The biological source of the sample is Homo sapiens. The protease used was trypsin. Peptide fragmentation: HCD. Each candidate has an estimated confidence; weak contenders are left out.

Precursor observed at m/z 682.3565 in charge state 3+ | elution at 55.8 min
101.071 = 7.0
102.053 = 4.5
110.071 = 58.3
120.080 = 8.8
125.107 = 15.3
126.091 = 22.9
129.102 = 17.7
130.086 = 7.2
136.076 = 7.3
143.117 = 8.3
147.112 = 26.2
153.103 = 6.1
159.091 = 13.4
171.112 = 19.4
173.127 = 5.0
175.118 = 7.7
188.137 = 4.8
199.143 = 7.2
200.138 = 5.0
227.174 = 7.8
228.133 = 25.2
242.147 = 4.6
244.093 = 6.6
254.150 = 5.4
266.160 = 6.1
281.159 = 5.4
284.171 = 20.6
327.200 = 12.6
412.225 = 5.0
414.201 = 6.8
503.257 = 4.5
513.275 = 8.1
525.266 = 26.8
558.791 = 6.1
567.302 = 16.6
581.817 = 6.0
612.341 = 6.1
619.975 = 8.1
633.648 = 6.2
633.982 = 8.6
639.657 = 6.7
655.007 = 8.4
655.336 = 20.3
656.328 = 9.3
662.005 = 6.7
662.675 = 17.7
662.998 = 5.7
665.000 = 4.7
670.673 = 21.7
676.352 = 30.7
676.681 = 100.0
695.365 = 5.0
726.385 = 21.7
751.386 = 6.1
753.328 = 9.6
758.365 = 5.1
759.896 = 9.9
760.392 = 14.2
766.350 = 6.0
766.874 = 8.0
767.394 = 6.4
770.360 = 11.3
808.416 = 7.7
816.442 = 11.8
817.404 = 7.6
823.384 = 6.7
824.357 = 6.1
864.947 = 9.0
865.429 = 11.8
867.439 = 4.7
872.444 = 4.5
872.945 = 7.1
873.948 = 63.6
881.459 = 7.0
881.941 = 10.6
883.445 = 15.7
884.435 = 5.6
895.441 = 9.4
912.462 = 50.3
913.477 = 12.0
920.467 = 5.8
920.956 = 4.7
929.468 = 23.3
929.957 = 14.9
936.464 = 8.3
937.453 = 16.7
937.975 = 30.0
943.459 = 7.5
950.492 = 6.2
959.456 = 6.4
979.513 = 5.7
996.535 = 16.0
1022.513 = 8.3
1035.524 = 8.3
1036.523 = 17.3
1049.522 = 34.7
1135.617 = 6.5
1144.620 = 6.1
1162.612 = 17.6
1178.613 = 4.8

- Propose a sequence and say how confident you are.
  (+42.01)-KQDIENILHWNVTQHK - confident, 99%

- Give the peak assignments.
  y(1) = 147.112; y(2) = 284.171; y(3) = 412.225; y(4) = 513.275; y(5) = 612.341; y(6) = 726.385; y(7) = 912.462; y(8) = 1049.522; y(8)²⁺ = 525.266; y(9) = 1162.612; y(9)²⁺ = 581.817; y(11)²⁺ = 695.365; y(12)²⁺ = 759.896; y(13)²⁺ = 816.442; y(14)²⁺ = 873.948; y(15)²⁺ = 937.975; b(1) = 171.112; b(3) = 414.201; b(5) = 656.328; b(6) = 770.360; b(7) = 883.445; b(8) = 996.535; b(9)²⁺ = 567.302; b(13)²⁺ = 817.404; b(14)²⁺ = 881.459; y(1)-H2O = 129.102; y(1)-NH3 = 130.086; y(2)-H2O = 266.160; y(7)-NH3 = 895.441; y(9)-H2O = 1144.620; y(12)-NH3²⁺ = 751.386; y(14)-H2O²⁺ = 864.947; y(15)-NH3²⁺ = 929.468; b(2)-H2O = 281.159; b(6)-NH3 = 753.328; b(7)-H2O = 865.429; b(8)-NH3 = 979.513; b(9)-NH3²⁺ = 558.791; b(13)-H2O²⁺ = 808.416; b(14)-H2O²⁺ = 872.444; b(14)-NH3²⁺ = 872.945; a(1) = 143.117; parent-H2O³⁺ = 676.352; parent-NH3³⁺ = 676.681; int. NI-CO = 200.138; int. IL = 227.174; int. NI = 228.133; int. QD = 244.093; immonium Q = 101.071; immonium E = 102.053; immonium H = 110.071; immonium W = 159.091; y(12)²⁺ isotope = 760.392

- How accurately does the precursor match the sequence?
  The m/z should be 682.3570 in theory, so the error is -0.7 ppm.

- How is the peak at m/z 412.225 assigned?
  The signal at m/z 412.225 corresponds to y(3), namely the last 3 residues (QHK), charge 1+.

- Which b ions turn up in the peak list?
  b1, b3, b5, b6, b7, b8, b9, b13 and b14.

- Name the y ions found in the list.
  y1, y2, y3, y4, y5, y6, y7, y8, y9, y11, y12, y13, y14 and y15.